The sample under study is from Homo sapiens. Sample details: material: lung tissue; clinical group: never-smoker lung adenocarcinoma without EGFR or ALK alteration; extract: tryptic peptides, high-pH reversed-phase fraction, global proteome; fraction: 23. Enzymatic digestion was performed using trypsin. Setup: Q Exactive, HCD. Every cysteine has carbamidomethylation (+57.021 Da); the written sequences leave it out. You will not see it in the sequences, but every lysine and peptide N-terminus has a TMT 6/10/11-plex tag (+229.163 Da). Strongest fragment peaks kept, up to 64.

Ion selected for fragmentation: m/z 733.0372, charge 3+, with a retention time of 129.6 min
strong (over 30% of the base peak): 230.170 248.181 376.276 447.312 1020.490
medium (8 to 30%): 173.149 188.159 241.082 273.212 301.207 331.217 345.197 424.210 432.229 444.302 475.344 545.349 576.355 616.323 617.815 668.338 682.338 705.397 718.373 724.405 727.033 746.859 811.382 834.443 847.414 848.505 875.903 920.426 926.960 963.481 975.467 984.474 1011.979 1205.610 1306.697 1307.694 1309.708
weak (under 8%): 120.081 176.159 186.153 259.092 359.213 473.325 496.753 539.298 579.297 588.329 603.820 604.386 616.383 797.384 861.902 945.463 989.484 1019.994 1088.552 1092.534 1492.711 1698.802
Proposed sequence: N(deam)SFREQLEEEEEAK
Confidence in the match: 99%
Modifications: deamidation on N1
Calculated monoisotopic mass: 2196.0952 Da
Mass error: -2.5 ppm
Bonds covered: 11 of 13
From protein: Myosin-9 (MYH9, P35579)
Location: 1339-1352
Neutral mass: 2196.090 Da
Order not shown by the fragments: R4-Q6
Identified fragments:
- imm F, 120.081
- intact tag, 230.170
- int(EE-H2O), 241.082
- int(EE), 259.092
- b1, 345.197
- y1, 376.276
- b5-NH3^2, 424.210
- b2, 432.229
- y2, 447.312
- b6^2, 496.753
- y3, 576.355
- b3, 579.297
- b8^2, 617.815
- b9^2, 682.338
- y4, 705.397
- b4-NH3, 718.373
- precursor-H2O^3, 727.033
- b10^2, 746.859
- b11^2, 811.382
- y5, 834.443
- b5-NH3, 847.414
- b12^2, 875.903
- y13^2, 926.960
- y6-H2O, 945.463
- y6, 963.481
- b6-NH3, 975.467
- b7-NH3, 1088.552
- y7, 1092.534
- y8, 1205.610
- b10, 1492.711